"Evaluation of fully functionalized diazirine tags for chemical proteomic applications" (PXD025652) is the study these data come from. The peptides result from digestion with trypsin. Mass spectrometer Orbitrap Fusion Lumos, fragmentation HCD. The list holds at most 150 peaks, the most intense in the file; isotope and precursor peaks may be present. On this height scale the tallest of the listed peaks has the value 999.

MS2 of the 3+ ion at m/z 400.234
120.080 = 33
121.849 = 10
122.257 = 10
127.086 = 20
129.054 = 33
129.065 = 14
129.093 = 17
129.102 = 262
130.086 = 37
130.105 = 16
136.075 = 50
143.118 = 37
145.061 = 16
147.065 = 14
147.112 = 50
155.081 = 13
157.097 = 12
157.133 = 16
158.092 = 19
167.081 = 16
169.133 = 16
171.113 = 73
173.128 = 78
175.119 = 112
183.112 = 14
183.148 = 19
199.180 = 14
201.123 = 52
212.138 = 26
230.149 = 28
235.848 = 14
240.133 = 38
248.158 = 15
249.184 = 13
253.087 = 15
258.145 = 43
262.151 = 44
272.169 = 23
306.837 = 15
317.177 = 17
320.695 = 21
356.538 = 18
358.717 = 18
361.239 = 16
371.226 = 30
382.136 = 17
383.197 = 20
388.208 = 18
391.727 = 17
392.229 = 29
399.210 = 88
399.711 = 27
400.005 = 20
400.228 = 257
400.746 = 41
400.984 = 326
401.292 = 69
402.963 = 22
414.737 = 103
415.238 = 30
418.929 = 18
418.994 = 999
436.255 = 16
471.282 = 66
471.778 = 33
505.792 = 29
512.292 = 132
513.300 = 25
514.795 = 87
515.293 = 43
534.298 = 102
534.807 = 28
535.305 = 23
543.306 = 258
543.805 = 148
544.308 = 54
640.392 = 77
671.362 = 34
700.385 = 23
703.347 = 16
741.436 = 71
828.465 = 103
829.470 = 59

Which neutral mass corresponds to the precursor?
Multiplying (m/z − 1.00728) by 3 gives a neutral mass of 1197.680 Da.

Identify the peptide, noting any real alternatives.
LGSLSTKLHSR
Match confidence: near certain

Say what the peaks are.
543.306 -> y10^2, 543.805 -> y10^2 13C, 512.292 -> y4, 175.119 -> y1, 828.465 -> y7, 414.737 -> y7^2, 534.298 -> y10-H2O^2, 514.795 -> y9^2, 173.128 -> internal SL-CO, 640.392 -> y5, 171.113 -> b2, 741.436 -> y6, 471.282 -> y8^2, 829.470 -> y7 13C, 544.308 -> y10^2 13C2, 201.123 -> internal SL, 262.151 -> y2, 515.293 -> y9^2 13C, 258.145 -> b3, 240.133 -> b3-H2O, 143.118 -> a2, 415.238 -> y7^2 13C, 371.226 -> b4, 505.792 -> y9-H2O^2, 392.229 -> b8-NH3^2, 230.149 -> a3, 320.695 -> y5^2, 158.092 -> y1-NH3, 145.061 -> internal GS, 183.112 -> internal SL-H2O

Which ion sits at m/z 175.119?
The peak at m/z 175.119 belongs to y1, i.e. the last residue (R), charge 1+.

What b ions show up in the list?
b2, b3 and b4.

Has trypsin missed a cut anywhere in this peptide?
Uncut after K7; total 1.